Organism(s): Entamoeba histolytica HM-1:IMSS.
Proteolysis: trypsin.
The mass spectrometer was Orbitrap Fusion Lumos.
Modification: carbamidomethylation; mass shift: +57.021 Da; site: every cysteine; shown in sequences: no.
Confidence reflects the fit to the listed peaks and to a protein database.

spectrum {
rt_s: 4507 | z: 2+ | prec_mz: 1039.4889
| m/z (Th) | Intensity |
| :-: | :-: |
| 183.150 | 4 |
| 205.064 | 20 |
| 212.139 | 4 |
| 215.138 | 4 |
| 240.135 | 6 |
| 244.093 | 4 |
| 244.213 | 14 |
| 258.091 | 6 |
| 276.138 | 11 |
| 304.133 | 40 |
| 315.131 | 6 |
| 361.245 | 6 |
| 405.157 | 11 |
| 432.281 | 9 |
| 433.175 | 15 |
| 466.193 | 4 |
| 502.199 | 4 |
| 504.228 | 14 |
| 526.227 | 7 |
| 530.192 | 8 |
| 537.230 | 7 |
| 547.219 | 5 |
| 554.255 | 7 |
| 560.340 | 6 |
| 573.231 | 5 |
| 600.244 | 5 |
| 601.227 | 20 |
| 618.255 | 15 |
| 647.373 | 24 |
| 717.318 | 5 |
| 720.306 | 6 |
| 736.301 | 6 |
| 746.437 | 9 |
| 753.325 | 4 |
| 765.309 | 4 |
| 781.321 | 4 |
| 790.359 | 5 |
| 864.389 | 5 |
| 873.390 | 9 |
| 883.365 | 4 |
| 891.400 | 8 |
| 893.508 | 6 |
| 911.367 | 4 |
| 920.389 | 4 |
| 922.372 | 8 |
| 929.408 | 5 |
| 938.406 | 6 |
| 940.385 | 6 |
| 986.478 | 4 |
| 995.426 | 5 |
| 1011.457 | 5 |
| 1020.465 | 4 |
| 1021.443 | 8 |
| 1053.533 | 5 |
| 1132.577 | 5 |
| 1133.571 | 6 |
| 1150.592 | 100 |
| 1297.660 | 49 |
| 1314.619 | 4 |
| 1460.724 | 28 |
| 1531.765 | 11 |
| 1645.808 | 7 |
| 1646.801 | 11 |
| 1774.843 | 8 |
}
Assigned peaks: 205.064 b2 | 215.138 internal TL | 240.135 b3-CH4SO | 244.093 internal EN | 258.091 internal PC | 276.138 a3 | 304.133 b3 | 315.131 internal ENA | 361.245 y3 | 405.157 internal FPC | 432.281 y4 | 433.175 b4 | 504.228 internal PCFV | 530.192 b5-NH3 | 547.219 b5 | 554.255 b6-CH4SO | 560.340 y5 | 600.244 b6-H2O | 601.227 b6-NH3 | 618.255 b6 | 647.373 y6 | 717.318 b7-CH4SO | 746.437 y7 | 753.325 a7 | 781.321 b7 | 864.389 b8-CH4SO | 893.508 y8 | 911.367 b8-NH3 | 1053.533 y9 | 1132.577 y10-H2O | 1133.571 y10-NH3 | 1150.592 y10 | 1297.660 y11 | 1460.724 y12 | 1531.765 y13 | 1645.808 y14 | 1646.801 y14 M+1 | 1774.843 y15
Suggested sequence: M(ox)GVENAYFPCFVSQATLK
How sure: firm
Formula: C93H140N22O28S2
Calculated monoisotopic mass: 2076.9649 Da
Error: -0.8 ppm
Matched intensity: 77%
Bond coverage: 14 of 17
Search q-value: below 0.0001
From protein: Proline--tRNA ligase (EHI_040400, C4M2G9)
Protein positions: 94-111
Protein's organism: Entamoeba histolytica
Order taken from the database: M1-G2, T16-K18